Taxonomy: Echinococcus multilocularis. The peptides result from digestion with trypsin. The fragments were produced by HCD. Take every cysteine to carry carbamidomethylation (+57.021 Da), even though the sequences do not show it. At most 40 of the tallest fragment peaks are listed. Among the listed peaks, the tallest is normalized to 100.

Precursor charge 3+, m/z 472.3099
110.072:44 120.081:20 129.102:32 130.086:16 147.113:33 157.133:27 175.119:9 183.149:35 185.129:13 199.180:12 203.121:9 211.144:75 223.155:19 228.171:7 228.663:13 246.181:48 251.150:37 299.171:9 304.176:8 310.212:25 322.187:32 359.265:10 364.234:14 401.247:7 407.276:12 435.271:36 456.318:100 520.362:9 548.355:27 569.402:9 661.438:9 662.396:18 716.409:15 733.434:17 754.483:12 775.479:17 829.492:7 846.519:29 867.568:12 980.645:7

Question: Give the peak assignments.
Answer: y1 +K = 147.113, y2 +V = 246.181, y3 +L = 359.265, y4 +P = 456.318, y4^2+ = 228.663, y5 +L = 569.402, y7 +NA = 754.483, y8 +L = 867.568, y9 +I = 980.645, b2 +LA = 185.129, b4 +LH = 435.271, b5 +I = 548.355, b6 +L = 661.438, b7 +N = 775.479, b8 +A = 846.519, y1-H2O = 129.102, y1-NH3 = 130.086, y2-H2O = 228.171, b8-NH3 = 829.492, a2 = 157.133, a4 = 407.276, a5 = 520.362, internal-LP-CO = 183.149, internal-LP = 211.144, internal-LH-CO = 223.155, internal-LH = 251.150, internal-LNA = 299.171, internal-PLV = 310.212, internal-ALH = 322.187, internal-LHI = 364.234, imm(H) = 110.072

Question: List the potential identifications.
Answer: LALHILNALPLVK
Assignment confidence: very high

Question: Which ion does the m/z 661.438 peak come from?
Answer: Peak m/z 661.438 -> b6: the first 6 residues (LALHIL), charge 1+.

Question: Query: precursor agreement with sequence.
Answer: Referenced to the computed m/z of 472.3097, the error is +0.5 ppm.